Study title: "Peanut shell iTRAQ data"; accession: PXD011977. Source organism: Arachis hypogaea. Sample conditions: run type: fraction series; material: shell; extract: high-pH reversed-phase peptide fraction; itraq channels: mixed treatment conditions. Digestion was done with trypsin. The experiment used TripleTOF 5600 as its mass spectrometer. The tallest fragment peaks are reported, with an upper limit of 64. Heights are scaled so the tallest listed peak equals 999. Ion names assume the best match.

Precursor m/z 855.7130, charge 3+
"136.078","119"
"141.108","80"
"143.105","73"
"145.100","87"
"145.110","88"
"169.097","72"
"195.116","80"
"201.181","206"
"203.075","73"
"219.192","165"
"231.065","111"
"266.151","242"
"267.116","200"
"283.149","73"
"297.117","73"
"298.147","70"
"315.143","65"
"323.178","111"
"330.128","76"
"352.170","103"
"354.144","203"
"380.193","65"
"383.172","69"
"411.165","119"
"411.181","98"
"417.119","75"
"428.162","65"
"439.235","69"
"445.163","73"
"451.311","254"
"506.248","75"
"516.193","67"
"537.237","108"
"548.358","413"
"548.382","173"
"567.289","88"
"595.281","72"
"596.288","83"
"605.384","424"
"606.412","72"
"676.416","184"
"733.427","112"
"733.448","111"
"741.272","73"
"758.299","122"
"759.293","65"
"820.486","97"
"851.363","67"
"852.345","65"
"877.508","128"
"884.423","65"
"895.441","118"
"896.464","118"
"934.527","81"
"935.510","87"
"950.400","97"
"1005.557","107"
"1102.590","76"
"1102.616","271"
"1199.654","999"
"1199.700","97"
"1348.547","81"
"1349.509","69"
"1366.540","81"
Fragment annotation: {"y11": 1199.654, "y3": 605.384, "y10": 1102.616, "y1": 451.311, "internal APP": 266.151, "a2": 267.116, "y4": 676.416, "y2": 548.382, "y7": 877.508, "Y immonium": 136.078, "y5": 733.448, "y9": 1005.557, "y6": 820.486, "b10": 950.400, "y8": 934.527, "b14": 1366.540, "internal VDD": 330.128, "internal AP": 169.097, "b14-NH3": 1349.509, "internal PPAGG": 380.193}
Suggested sequence: MYQGGAGGEVDDDAPPAGGSGAGPK[+304.2054]
Match confidence: 99%
Mods: an iTRAQ 8-plex tag on K25; Chemical formula: C100[13C]7H165N30[15N]O40S; Calculated monoisotopic mass: 2564.1756 Da; Error: -22.8 ppm; Matched intensity: 47%; Backbone bonds with an ion: 12 of 24; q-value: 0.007; Source protein: Heat shock cognate 70 kDa protein (Ahy_A04g017187, A0A445DA98); Precursor neutral mass: 2564.117 Da; Residues whose order the peaks leave open: M1-V10, D11-A14